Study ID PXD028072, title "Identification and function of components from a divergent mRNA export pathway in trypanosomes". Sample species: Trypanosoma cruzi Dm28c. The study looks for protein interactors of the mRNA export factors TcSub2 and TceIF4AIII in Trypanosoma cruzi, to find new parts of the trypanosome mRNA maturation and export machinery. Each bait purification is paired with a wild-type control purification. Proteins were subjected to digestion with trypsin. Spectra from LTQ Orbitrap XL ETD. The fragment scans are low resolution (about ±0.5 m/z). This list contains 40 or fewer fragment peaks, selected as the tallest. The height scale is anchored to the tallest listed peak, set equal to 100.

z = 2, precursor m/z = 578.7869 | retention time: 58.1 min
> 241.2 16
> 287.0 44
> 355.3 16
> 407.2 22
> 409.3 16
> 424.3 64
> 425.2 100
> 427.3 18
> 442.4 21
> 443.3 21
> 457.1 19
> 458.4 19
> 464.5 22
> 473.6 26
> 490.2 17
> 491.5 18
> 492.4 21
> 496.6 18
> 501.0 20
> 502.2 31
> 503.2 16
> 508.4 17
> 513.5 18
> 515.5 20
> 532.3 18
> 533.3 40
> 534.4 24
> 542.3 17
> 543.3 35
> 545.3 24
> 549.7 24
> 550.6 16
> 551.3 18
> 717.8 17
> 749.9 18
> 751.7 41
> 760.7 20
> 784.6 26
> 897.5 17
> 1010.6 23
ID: HDDDLGMLLK (90%)
Chemical formula: C49H81N13O17S
Precursor mass error: -0.1 ppm
Cleavages seen: 2 of 9
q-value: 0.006
Observed mass: 1155.559 Da
Order taken from the database: H1-L8
Peak labels: b8 (897.5) | b9 (1010.6) | y3-H2O (355.3)